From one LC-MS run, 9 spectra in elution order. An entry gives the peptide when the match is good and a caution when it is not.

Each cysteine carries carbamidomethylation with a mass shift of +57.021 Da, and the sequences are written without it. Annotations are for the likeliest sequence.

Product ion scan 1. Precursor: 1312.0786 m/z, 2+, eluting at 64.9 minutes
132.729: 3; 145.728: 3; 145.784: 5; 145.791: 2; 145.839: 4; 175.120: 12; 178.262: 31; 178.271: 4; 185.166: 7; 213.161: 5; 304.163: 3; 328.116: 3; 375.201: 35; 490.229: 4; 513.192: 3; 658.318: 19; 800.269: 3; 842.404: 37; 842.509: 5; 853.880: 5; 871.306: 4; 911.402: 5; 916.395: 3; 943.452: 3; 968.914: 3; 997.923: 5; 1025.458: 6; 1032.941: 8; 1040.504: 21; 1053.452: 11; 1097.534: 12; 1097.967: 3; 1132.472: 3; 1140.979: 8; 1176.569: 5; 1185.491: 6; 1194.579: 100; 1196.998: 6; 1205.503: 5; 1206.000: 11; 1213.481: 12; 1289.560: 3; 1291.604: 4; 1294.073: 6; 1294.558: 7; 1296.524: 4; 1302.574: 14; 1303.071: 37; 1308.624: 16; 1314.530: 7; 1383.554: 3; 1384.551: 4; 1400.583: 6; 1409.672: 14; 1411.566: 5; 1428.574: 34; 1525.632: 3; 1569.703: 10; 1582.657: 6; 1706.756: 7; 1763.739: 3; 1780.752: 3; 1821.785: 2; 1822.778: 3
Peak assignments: 1194.58 [y(12)], 842.40 [y(8)], 1303.07 [prec-NH3++], 375.20 [y(3)], 1428.57 [b(13)], 1040.50 [y(10)], 658.32 [y(6)], 1308.62 [y(13)], 1409.67 [y(14)], 1302.57 [prec-H2O++], 175.12 [y(1)], 1097.53 [y(11)], 1213.48 [b(11)], 1206.00 [y(23)++ 13C], 1053.45 [b(10)], 1569.70 [y(15)], 1032.94 [y(20)++], 1140.98 [y(22)++], 1314.53 [b(12)], 1706.76 [y(16)], 185.17 [a(2)], 1582.66 [b(15)], 1400.58 [a(13)], 1197.00 [y(23)-NH3++], 1185.49 [a(11)], 1025.46 [a(10)], 1205.50 [y(23)++], 853.88 [y(16)++], 213.16 [b(2)], 1176.57 [y(12)-H2O], 911.40 [y(17)++], 490.23 [y(4)], 1296.52 [b(12)-H2O], 1291.60 [y(13)-NH3], 1132.47 [y(22)-NH3++], 304.16 [y(2)], 943.45 [y(9)], 1780.75 [b(17)], 513.19 [int(HCTN)], 1525.63 [b(14)], 1822.78 [y(17) 13C], 1763.74 [b(17)-NH3], 916.40 [b(9)], 968.91 [y(18)++], 1821.79 [y(17)]
Peptide call: VIESEAGDDHCTNPGPTPSPADAER via the M+1 peak
Est. probability: 99%
Calculated monoisotopic mass: 2621.1300 Da
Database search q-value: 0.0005
Source protein: Cytochrome P450 monooxygenase protein (RHE_PD00251, Q8KLD8)

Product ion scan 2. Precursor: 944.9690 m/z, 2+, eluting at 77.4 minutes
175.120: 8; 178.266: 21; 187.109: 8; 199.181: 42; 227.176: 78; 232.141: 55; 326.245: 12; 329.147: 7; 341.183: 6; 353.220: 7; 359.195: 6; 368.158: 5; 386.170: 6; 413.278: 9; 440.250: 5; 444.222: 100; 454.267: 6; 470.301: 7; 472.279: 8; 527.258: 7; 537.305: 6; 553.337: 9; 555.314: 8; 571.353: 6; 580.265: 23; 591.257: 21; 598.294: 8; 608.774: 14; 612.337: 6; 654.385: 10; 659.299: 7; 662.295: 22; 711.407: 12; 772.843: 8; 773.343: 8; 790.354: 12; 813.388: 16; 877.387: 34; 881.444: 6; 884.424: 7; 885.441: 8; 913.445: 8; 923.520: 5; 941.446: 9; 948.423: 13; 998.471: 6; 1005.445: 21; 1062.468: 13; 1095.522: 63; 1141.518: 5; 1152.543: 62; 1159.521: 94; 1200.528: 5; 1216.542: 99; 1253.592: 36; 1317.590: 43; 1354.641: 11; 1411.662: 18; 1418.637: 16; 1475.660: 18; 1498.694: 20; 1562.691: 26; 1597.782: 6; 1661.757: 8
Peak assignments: 444.22 [y(4)], 1216.54 [y(13)], 1159.52 [y(12)], 227.18 [b(2)], 1095.52 [y(12)-CH4SO], 1152.54 [y(13)-CH4SO], 232.14 [y(2)], 1317.59 [y(14)], 199.18 [a(2)], 1253.59 [y(14)-CH4SO], 877.39 [y(8)], 1562.69 [y(17)], 580.27 [y(12)++], 662.30 [y(6)], 591.26 [y(5)], 1005.45 [y(10)], 1498.69 [y(17)-CH4SO], 1411.66 [y(16)-CH4SO], 1475.66 [y(16)], 1418.64 [y(15)], 813.39 [y(8)-CH4SO], 608.77 [y(13)++], 1062.47 [y(11)], 948.42 [y(9)], 326.25 [b(3)], 711.41 [b(8)-H2O], 790.35 [y(7)], 1354.64 [y(15)-CH4SO], 654.39 [b(7)-H2O], 941.45 [y(10)-CH4SO], 553.34 [b(6)-H2O], 413.28 [b(4)], 773.34 [y(17)-NH3++], 175.12 [y(1)], 1661.76 [y(18)], 187.11 [int(VS)], 772.84 [y(17)-H2O++], 598.29 [y(6)-CH4SO], 884.42 [y(9)-CH4SO], 659.30 [y(14)++], 470.30 [b(5)], 527.26 [y(5)-CH4SO], 998.47 [y(11)-CH4SO], 571.35 [b(6)], 1141.52 [y(12)-H2O]
Peptide call: LLVSGTTGPGGASQAM(+15.99)PDGR via the M+1 peak
Est. probability: 99%
Calculated monoisotopic mass: 1886.9156 Da
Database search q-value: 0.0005
Source protein: Glyoxalase/bleomycin resistance-like protein (RHE_CH02714, Q2K6Q1)

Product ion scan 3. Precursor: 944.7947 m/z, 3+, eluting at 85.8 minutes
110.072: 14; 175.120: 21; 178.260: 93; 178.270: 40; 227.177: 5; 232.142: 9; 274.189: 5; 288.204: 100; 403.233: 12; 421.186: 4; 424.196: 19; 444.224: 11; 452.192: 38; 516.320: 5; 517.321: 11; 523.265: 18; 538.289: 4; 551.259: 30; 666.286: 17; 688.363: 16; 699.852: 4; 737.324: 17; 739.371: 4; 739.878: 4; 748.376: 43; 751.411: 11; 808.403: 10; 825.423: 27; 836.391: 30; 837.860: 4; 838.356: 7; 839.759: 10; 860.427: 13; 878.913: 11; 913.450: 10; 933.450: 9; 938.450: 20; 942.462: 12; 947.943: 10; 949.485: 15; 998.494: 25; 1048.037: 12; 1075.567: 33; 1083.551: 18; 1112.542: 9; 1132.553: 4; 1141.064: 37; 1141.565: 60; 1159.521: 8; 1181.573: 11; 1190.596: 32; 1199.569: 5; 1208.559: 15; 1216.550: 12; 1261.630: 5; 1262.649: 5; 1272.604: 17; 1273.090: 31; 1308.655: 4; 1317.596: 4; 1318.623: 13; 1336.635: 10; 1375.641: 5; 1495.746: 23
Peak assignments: 288.20 [y(2)], 1141.57 [y(20)++ 13C], 748.38 [y(13)++], 452.19 [b(5)], 1141.06 [y(20)++], 1075.57 [y(9)], 1190.60 [y(10)], 551.26 [b(6)], 836.39 [b(9)], 825.42 [y(7)], 998.49 [y(17)++], 1495.75 [y(13)], 175.12 [y(1)], 938.45 [prec-H2O+++], 424.20 [a(5)], 523.27 [a(6)], 1083.55 [y(19)++], 737.32 [b(8)], 666.29 [b(7)], 1272.60 [b(24)++], 688.36 [y(6)], 949.49 [b(10)], 110.07 [immonium H], 1318.62 [b(13)-H2O], 860.43 [y(15)++], 403.23 [y(3)], 1048.04 [y(18)++], 878.91 [b(17)++], 1181.57 [b(12)-H2O], 808.40 [y(7)-NH3], 1336.64 [b(13)], 1112.54 [b(11)], 933.45 [y(16)-NH3++], 1199.57 [b(12)], 1261.63 [y(11)], 739.88 [y(13)-H2O++ 13C], 538.29 [y(9)++], 699.85 [y(12)++], 1132.55 [y(20)-NH3++], 421.19 [int(PHAD)], 739.37 [y(13)-H2O++]
Peptide call: AGADHVDAVLYSHPHADHIHGIDDLR via the M+1 peak
Est. probability: 99%
Calculated monoisotopic mass: 2830.3535 Da
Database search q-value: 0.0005
Source protein: Probable metal-dependent hydrolase protein (RHE_CH02155, Q2K898)

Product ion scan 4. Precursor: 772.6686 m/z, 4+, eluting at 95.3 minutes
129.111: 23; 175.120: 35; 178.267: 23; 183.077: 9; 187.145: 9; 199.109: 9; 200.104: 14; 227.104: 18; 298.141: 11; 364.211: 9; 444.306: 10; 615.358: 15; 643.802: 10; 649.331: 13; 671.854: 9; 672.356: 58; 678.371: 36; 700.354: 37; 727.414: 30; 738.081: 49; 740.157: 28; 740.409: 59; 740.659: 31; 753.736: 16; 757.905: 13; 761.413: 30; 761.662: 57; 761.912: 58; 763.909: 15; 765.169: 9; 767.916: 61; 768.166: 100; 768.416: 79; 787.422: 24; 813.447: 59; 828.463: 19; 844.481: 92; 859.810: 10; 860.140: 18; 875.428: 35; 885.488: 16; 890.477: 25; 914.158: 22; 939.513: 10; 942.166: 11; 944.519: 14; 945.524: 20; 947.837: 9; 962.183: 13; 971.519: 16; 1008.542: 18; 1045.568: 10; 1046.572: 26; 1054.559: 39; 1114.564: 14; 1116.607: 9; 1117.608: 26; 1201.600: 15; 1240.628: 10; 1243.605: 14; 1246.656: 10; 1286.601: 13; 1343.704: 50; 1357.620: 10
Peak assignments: 768.17 [prec-NH3++++], 844.48 [y(16)++], 768.42 [prec-NH3++++ 13C], 767.92 [prec-H2O++++], 813.45 [y(23)+++], 740.41 [y(27)++++ 13C], 738.08 [y(21)+++], 1054.56 [y(10)], 700.35 [b(12)++], 678.37 [b(18)+++], 875.43 [b(7)], 175.12 [y(1)], 740.66 [y(27)++++ 13C2], 727.41 [y(7)], 740.16 [y(27)++++], 890.48 [b(16)++], 787.42 [b(21)+++], 914.16 [b(25)+++], 828.46 [y(8)], 1008.54 [b(18)-NH3++], 227.10 [int(PE)], 753.74 [b(20)+++], 971.52 [b(27)+++], 615.36 [y(17)+++], 1243.61 [b(11)], 1114.56 [b(10)], 649.33 [b(5)], 298.14 [int(EPA)], 199.11 [int(TP)], 947.84 [b(26)+++], 364.21 [y(7)++]
Peptide call: ESLYRPEPAAERPIAVPRPETPPVSTAR via the M+1 peak
Est. probability: 90%
Calculated monoisotopic mass: 3085.6309 Da
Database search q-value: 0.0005
Source protein: Hypothetical conserved protein (RHE_CH02327, Q2K7S9)

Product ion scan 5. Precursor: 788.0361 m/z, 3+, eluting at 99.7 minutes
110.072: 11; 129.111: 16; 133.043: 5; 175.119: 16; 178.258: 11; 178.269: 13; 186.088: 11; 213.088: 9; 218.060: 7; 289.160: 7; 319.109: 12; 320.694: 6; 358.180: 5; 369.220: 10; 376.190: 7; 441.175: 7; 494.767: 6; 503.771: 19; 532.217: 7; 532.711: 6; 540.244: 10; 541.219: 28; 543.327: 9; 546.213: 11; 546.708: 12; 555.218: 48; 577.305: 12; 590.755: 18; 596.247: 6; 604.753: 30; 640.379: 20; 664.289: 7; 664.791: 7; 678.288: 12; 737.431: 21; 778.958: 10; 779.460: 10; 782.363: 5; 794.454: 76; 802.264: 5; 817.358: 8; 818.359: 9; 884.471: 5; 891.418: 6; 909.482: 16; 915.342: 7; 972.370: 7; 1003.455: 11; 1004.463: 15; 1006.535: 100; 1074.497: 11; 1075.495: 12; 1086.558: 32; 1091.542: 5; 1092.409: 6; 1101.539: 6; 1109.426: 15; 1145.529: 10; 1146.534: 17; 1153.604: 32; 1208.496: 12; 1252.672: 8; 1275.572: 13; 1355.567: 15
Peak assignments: 1006.54 [y(10)], 794.45 [y(8)], 555.22 [b(10)++], 1153.60 [y(11)], 604.75 [b(11)++], 737.43 [y(7)], 640.38 [y(6)], 503.77 [y(10)++], 909.48 [y(9)], 175.12 [y(1)], 1355.57 [b(12)], 1109.43 [b(10)], 678.29 [b(12)++], 319.11 [b(3)], 577.31 [y(11)++], 1208.50 [b(11)], 546.21 [b(10)-H2O++], 110.07 [immonium H], 369.22 [y(7)++], 213.09 [int(PD)], 543.33 [y(5)], 1252.67 [y(12)], 915.34 [b(8)], 218.06 [b(2)], 972.37 [b(9)], 320.69 [y(6)++], 494.77 [y(10)-H2O++], 884.47 [y(17)++], 802.26 [b(7)], 133.04 [a(1)]
Peptide call: CGTCDAHLGHVFPDGPPPTGLR via the M+1 peak
Est. probability: 99%
Calculated monoisotopic mass: 2360.0790 Da
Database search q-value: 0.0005
Source protein: Peptide methionine sulfoxide reductase MsrB (msrB, Q2KAT4)

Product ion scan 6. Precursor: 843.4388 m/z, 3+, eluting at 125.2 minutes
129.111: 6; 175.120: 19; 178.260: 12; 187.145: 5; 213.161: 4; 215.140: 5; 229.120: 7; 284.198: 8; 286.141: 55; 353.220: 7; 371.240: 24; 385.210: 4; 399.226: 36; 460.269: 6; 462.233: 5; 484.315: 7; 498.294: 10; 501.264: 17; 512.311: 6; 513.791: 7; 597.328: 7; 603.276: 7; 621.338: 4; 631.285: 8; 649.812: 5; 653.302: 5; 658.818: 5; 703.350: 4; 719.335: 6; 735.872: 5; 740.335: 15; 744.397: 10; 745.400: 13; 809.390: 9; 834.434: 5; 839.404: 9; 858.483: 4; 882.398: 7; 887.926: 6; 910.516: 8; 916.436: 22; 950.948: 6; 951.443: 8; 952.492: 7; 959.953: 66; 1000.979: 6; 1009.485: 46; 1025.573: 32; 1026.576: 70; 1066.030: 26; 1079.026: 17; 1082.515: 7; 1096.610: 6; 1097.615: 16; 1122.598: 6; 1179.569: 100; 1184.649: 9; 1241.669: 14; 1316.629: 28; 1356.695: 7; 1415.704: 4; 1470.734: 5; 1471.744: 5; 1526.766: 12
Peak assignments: 371.24 [y(3)], 175.12 [y(1)], 501.26 [y(8)++], 1079.03 [b(20)++], 1526.77 [b(15)], 809.39 [y(14)++], 910.52 [b(9)], 1122.60 [b(11)], 703.35 [y(12)++], 213.16 [b(2)]
Peptide call: VLIAAGNRDPDAFADPDRFDPVR via the M+1 peak
Est. probability: 75%

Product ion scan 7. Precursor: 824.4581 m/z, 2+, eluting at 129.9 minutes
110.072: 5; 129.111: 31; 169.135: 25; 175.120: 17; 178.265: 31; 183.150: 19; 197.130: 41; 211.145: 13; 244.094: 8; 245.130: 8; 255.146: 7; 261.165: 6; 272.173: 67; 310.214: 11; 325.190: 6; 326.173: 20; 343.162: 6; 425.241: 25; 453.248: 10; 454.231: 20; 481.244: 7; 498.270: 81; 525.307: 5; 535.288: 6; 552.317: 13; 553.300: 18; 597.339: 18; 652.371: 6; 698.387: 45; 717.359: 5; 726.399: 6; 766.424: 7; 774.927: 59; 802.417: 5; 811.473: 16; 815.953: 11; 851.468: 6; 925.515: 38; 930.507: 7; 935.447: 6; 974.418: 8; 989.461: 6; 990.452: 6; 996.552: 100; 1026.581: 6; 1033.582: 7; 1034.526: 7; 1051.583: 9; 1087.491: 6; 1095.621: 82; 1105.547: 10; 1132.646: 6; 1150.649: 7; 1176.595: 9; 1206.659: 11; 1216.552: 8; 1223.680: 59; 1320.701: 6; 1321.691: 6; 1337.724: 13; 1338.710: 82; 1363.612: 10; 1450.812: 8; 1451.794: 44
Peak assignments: 996.55 [y(9)], 1338.71 [y(12)], 1095.62 [y(10)], 498.27 [y(4)], 272.17 [y(2)], 774.93 [y(14)++], 1223.68 [y(11)], 698.39 [y(6)], 1451.79 [y(13)], 197.13 [b(2)], 925.52 [y(8)], 169.14 [a(2)], 425.24 [b(4)], 454.23 [int(PLN(+0.98)Q)], 326.17 [int(PLN(+0.98))], 183.15 [int(PL-CO)], 553.30 [b(5)], 597.34 [y(5)], 175.12 [y(1)], 811.47 [y(7)], 211.15 [int(PL)], 310.21 [b(3)], 815.95 [prec-NH3++], 1206.66 [y(11)-NH3], 1051.58 [b(10)], 244.09 [int(N(+0.98)Q)], 1033.58 [b(10)-H2O], 255.15 [y(2)-NH3], 481.24 [y(4)-NH3], 1150.65 [b(11)], 1321.69 [y(12)-NH3], 535.29 [b(5)-H2O], 343.16 [int(N(+0.98)QV)], 726.40 [y(13)++], 652.37 [b(6)], 1132.65 [b(11)-H2O], 1320.70 [y(12)-H2O], 525.31 [a(5)]
Peptide call: VPLN(+0.98)QVANITVPEPR
Est. probability: 99%
Calculated monoisotopic mass: 1646.8992 Da
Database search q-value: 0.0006
Source protein: Ribosome-recycling factor (frr, Q2K8Y4)

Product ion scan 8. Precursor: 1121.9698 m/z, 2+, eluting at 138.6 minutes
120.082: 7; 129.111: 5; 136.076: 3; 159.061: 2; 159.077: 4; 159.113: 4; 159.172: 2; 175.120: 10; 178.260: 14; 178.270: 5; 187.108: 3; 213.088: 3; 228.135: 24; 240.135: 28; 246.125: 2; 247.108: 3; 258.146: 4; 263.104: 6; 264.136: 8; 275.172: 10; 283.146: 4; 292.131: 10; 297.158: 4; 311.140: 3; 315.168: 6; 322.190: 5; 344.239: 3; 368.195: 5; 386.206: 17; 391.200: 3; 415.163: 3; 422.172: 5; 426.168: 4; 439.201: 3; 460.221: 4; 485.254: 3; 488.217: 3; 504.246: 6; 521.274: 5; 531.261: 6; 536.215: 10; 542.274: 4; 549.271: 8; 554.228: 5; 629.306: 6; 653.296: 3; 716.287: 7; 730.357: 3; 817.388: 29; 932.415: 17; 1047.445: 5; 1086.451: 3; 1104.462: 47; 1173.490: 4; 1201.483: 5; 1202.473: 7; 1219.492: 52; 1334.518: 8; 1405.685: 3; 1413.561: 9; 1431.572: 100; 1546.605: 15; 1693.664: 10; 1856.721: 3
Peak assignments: 1431.57 [y(13)], 1219.49 [y(11)], 1104.46 [y(10)], 817.39 [y(7)], 240.14 [b(3)-H2O], 228.14 [int(VQ)], 386.21 [b(4)], 932.42 [y(8)], 1546.61 [y(14)], 175.12 [y(1)], 1693.66 [y(15)], 292.13 [int(QY)], 1413.56 [y(13)-H2O], 264.14 [int(QY-CO)], 549.27 [b(5)], 1334.52 [y(12)], 716.29 [y(13)++], 120.08 [immonium F], 1202.47 [y(11)-NH3], 629.31 [y(5)], 315.17 [int(SVQ)], 263.10 [int(FD)], 531.26 [b(5)-H2O], 521.27 [a(5)], 322.19 [y(2)], 1201.48 [y(11)-H2O], 1047.45 [y(9)], 554.23 [int(QYFD)], 368.20 [b(4)-H2O], 283.15 [int(YF-CO)], 258.15 [b(3)], 297.16 [int(SVQ-H2O)], 426.17 [int(YFD)], 542.27 [y(4)], 159.08 [b(2)], 159.11 [int(SV-CO)], 730.36 [y(6)], 439.20 [int(QYF)], 391.20 [int(VQY)], 136.08 [immonium Y], 1856.72 [y(16)], 187.11 [int(SV)], 1086.45 [y(10)-H2O], 213.09 [int(DP)], 311.14 [int(YF)], 485.25 [y(3)]
Peptide call: ASVQYFDPDN(+0.98)GDDSTSGYFR via the M+1 peak
Est. probability: 90%
Calculated monoisotopic mass: 2240.9134 Da
Source protein: Porin (ropAch2, Q2K7H2)

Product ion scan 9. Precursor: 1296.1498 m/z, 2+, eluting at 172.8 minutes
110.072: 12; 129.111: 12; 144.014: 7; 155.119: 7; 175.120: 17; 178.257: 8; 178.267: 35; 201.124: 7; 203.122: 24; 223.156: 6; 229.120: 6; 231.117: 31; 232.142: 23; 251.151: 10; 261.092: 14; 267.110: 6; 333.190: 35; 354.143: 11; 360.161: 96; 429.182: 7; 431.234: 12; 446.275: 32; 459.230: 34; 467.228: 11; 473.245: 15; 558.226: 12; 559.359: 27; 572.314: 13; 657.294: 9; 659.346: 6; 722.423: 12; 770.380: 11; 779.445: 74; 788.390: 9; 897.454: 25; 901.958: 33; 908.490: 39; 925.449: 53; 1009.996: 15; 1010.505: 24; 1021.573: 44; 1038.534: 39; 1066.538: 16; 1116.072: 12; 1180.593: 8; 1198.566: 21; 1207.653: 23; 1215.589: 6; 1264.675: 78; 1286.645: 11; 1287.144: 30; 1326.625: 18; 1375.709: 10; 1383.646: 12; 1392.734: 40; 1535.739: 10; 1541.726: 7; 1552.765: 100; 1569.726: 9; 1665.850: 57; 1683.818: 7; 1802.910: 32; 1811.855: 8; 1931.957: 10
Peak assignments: 1552.77 [y(13)], 360.16 [b(3)], 1264.68 [y(11)], 779.45 [y(7)], 1665.85 [y(14)], 925.45 [b(8)], 1021.57 [y(9)], 1392.73 [y(12)], 908.49 [y(8)], 1038.53 [b(9)], 333.19 [y(3)], 459.23 [b(4)], 901.96 [y(15)++], 446.28 [y(4)], 1802.91 [y(15)], 231.12 [b(2)], 1287.14 [prec-NH3++], 559.36 [y(5)], 897.45 [a(8)], 1010.51 [y(17)++ 13C], 203.12 [a(2)], 1207.65 [y(10)], 232.14 [y(2)], 1198.57 [b(10)], 1326.63 [b(11)], 175.12 [y(1)], 1066.54 [y(18)++], 1010.00 [y(17)++], 473.25 [int(MEVL)], 261.09 [int(ME)], 572.31 [b(5)], 1116.07 [y(19)++], 110.07 [immonium H], 431.23 [a(4)], 1383.65 [b(12)], 722.42 [y(6)], 354.14 [int(SEH)], 1286.65 [prec-H2O++], 467.23 [int(LSEH)], 770.38 [b(7)-H2O], 1375.71 [y(12)-NH3], 1931.96 [y(16)], 1535.74 [y(13)-NH3], 251.15 [int(HL)], 1569.73 [b(13)], 788.39 [b(7)], 1180.59 [y(20)++], 1811.86 [b(15)], 1541.73 [a(13)], 201.12 [int(LS)], 659.35 [b(6)], 229.12 [int(EV)], 223.16 [int(HL-CO)], 267.11 [int(EH)]
Peptide call: VMEVLSEHLCQGWLEGYLLTGR via the M+1 peak
Est. probability: 99%
Calculated monoisotopic mass: 2589.2720 Da
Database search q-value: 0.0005
Source protein: Probable phosphoketolase (RHE_CH03442, Q2K4N7)

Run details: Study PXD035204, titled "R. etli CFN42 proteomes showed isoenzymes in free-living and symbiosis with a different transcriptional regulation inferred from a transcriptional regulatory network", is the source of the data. Sample species: Rhizobium etli CFN 42. Sample conditions: strain: CFN42; material: bacteroids from root nodules; setting: symbiosis with Phaseolus vulgaris; time: 18 days post-inoculation. Cleavage enzyme: trypsin. Data were collected with HCD fragmentation on LTQ.